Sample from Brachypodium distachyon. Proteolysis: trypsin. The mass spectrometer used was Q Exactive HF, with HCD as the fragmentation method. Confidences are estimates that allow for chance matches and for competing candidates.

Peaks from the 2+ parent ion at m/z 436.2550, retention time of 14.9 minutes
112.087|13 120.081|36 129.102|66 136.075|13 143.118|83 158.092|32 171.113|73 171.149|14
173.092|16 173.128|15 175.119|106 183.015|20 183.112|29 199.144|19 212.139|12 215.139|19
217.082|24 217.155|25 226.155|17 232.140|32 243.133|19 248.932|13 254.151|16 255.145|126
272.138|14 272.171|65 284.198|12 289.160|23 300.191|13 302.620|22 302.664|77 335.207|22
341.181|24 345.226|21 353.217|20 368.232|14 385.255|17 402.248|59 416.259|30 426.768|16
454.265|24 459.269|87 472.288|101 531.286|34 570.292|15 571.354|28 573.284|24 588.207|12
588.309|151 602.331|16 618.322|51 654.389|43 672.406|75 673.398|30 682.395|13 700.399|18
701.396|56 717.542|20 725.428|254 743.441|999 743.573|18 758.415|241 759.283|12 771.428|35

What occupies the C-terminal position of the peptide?
Arginine, i.e. R.

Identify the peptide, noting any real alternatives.
1. IGIENIGR (confidence 99%)

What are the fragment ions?
- 112.087: imm R-NH3
- 143.118: a2
- 158.092: y1-NH3
- 171.113: b2
- 175.119: y1
- 232.140: y2
- 284.198: b3
- 345.226: y3
- 459.269: y4
- 570.292: y5-H2O
- 588.309: y5
- 701.396: y6
- 758.415: y7

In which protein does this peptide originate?
ATP synthase subunit alpha, chloroplastic (atpA, A0A1S5QLE9), residues 24 to 31.

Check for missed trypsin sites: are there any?
Count: 0.

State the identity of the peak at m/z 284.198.
The ion b3 gives the peak at m/z 284.198; it corresponds to the first 3 residues (IGI), charge 1+.